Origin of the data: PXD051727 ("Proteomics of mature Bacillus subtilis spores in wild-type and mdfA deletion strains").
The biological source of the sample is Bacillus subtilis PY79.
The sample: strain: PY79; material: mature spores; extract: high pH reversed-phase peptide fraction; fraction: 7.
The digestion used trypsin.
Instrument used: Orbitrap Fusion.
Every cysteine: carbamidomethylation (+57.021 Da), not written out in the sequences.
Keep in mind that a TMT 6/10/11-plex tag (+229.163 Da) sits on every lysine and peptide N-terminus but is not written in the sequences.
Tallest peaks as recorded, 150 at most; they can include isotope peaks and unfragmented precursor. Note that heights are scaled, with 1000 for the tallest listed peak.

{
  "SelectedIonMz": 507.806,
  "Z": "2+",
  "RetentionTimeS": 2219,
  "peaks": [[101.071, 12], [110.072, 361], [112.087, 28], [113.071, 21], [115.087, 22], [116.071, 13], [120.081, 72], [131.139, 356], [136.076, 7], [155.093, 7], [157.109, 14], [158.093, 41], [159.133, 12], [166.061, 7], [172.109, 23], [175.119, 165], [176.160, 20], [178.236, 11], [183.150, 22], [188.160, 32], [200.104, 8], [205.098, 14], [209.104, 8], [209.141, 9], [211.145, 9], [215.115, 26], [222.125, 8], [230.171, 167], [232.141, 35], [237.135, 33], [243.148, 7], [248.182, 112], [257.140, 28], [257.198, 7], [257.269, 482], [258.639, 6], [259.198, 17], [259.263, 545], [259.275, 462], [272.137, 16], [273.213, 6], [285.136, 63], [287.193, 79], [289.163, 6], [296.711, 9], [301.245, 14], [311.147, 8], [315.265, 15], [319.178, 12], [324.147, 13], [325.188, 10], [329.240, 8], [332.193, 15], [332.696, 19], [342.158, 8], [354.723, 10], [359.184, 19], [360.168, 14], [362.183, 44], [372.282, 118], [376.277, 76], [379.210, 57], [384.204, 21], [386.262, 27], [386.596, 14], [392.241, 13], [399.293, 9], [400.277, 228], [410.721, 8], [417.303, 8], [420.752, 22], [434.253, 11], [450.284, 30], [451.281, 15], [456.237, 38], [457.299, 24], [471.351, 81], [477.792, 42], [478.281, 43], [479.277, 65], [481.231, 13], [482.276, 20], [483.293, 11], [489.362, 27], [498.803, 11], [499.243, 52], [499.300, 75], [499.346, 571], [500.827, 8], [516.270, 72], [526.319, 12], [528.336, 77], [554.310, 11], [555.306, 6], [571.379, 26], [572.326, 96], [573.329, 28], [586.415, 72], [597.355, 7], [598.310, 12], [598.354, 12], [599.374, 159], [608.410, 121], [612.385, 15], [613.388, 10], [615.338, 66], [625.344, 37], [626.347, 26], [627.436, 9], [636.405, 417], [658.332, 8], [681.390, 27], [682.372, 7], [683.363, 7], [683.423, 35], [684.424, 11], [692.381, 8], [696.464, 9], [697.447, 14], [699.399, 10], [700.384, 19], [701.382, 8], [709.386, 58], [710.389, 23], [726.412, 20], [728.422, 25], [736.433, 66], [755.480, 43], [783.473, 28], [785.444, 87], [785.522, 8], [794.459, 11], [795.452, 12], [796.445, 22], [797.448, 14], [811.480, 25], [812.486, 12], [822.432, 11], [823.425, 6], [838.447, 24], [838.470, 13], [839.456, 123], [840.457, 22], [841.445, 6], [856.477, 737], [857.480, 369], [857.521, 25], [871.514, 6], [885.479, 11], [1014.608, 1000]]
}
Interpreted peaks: 175.119 [y1] | 232.141 [y2] | 379.210 [y3] | 516.270 [y4] | 258.639 [y4++] | 615.338 [y5] | 728.422 [y6] | 287.193 [b1] | 400.277 [b2] | 499.346 [b3] | 636.405 [b4] | 783.473 [b5] | 392.241 [b5++] | 420.752 [b6++] | 157.109 [y1-H2O] | 158.093 [y1-NH3] | 215.115 [y2-NH3] | 362.183 [y3-NH3] | 499.243 [y4-NH3] | 598.310 [y5-NH3] | 259.198 [a1] | 372.282 [a2] | 471.351 [a3] | 608.410 [a4] | 755.480 [a5] | 498.803 [precursor-H2O++] | 1014.608 [precursor] | 342.158 [HFG internal] | 384.204 [VHF internal] | 110.072 [immonium H] | 112.087 [immonium R-NH3] | 120.081 [immonium F] | 230.171 [whole tag] | 131.139 [reporter ion]
Leading candidate: GIVHFGR
P(correct): 99%
Share of listed intensity explained: 46%
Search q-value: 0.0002
Source protein: Iron-sulfur cluster assembly protein SufB (sufB, O32162)
Residues: 358-364
Organism: Bacillus subtilis
Residues whose order the peaks leave open: none